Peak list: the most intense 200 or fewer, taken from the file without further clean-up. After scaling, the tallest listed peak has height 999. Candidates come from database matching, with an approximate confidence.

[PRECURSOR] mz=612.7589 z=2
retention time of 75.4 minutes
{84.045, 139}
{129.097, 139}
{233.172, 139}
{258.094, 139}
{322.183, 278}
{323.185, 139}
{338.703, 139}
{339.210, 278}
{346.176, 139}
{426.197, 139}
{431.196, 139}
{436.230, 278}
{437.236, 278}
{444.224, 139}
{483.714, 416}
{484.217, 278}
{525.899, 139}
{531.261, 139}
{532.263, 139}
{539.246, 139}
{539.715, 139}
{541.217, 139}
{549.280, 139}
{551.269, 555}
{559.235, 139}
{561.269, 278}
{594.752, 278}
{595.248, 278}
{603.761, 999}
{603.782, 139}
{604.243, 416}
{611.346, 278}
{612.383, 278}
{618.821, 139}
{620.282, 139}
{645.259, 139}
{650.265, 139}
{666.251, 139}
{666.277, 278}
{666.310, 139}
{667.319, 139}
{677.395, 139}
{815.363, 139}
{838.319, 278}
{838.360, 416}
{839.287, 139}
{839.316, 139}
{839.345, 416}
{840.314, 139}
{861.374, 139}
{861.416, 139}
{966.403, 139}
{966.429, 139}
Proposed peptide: EEKGDN[+0.9840]DNFR (confidence 0.95)
Modifications: deamidation on N6 | Calculated monoisotopic mass: 1223.5055 Da | Share of listed intensity explained: 46% | Backbone bonds with an ion: 7 of 9 | From protein: Urease subunit beta (ureB, P69996) | Residues: 392-401 | Neutral mass: 1223.503 Da | Order not shown by the fragments: F9-R10
Peak identities:
- Imm-E-H2O, 84.045
- y2, 322.183
- y2+i, 323.185
- b4-H2O, 426.197
- y3, 436.230
- b4, 444.224
- y8^2, 483.714
- y8^2+i, 484.217
- y9-H2O^2, 539.246
- y9-NH3^2, 539.715
- b5-H2O, 541.217
- y4, 551.269
- b5, 559.235
- parent-H2O^2, 603.761
- parent-NH3^2, 604.243
- y5, 666.277
- y7, 838.319
- y7+i, 839.316
- y7+2i, 840.314
- y8, 966.429

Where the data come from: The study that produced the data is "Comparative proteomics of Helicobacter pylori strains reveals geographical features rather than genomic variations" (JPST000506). The sample: organism: Helicobacter pylori. Proteins were digested with trypsin.